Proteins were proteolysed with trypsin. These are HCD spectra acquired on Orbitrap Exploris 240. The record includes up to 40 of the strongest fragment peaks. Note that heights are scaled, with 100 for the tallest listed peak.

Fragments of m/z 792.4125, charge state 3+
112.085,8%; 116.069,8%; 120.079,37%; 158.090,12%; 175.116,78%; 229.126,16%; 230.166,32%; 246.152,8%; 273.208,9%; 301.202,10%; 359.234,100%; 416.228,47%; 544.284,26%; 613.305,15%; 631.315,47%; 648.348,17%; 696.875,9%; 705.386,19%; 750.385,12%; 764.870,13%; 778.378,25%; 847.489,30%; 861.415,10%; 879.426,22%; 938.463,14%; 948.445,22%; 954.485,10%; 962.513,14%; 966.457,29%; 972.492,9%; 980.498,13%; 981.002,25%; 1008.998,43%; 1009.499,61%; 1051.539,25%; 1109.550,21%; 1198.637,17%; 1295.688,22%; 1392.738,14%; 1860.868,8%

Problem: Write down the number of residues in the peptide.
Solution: 19 residues long.

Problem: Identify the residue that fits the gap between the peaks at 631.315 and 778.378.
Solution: The spacing of 147.063 matches phenylalanine (F), whose residue mass is 147.068.

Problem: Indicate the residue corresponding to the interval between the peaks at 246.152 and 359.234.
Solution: Gap: 113.082 | Match: leucine or isoleucine (L/I) | Residue mass: 113.084

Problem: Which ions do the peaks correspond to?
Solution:
175.116 y1 +R
246.152 y2 +A
359.234 y3 +I
847.489 y7
962.513 y8 +D
705.386 y12++
980.498 y17++
301.202 b1 +(tmt)-A
416.228 b2 +D
544.284 b3 +Q
631.315 b4 +S
778.378 b5 +F
879.426 b6 +T
966.457 b7 +S
764.870 b12++
1008.998 b16++
158.090 y1-NH3
229.126 y2-NH3
1198.637 y10-NH3
1295.688 y11-NH3
648.348 y11-NH3++
1392.738 y12-NH3
696.875 y12-NH3++
613.305 b4-H2O
861.415 b6-H2O
948.445 b7-H2O
273.208 a1
750.385 a5
938.463 a7
112.085 imm. R-NH3
120.079 imm. F
230.166 whole tag
981.002 y17++ isotope
1009.499 b16++ isotope

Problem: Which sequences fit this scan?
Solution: (tmt)-ADQSFTSPPPRDFLLDIAR, 0.99